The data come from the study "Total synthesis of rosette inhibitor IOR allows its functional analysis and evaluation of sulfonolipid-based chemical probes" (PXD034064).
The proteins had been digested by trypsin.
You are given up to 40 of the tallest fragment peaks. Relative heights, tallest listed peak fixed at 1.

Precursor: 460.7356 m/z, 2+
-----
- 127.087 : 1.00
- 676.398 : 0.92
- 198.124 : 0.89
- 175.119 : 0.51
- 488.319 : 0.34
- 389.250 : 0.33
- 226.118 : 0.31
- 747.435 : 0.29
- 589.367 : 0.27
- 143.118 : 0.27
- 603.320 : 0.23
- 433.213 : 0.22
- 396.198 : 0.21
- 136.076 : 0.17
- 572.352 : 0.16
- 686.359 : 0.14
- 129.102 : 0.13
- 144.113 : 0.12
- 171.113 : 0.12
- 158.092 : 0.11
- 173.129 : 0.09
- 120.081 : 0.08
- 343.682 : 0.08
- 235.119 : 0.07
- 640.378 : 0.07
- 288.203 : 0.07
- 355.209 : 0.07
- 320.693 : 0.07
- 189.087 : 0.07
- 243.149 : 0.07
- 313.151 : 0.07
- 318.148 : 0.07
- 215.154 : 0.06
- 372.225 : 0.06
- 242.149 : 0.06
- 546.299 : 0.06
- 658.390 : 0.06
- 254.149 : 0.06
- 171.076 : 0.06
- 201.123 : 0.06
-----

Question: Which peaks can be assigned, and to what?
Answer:
175.119	y1
433.213	y4
546.299	y5
603.320	y6
171.113	b2
318.148	b3
158.092	y1-NH3
686.359	y7-CH4SO
254.149	b3-CH4SO
143.118	a2

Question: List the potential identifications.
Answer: GIM[Oxidation]GIGSNR
Confidence: 98%

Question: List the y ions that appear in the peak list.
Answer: y1, y4, y5 and y6.

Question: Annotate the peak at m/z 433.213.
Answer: Ion y4 is the peak at m/z 433.213: the last 4 residues (GSNR), charge 1+.

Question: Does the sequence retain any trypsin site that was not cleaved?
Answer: Missed sites: 0.

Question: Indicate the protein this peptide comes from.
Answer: Phosphoglucomutase (GCM10007049_03860, A0A918PNJ3, Echinicola pacifica), residues 55 to 63.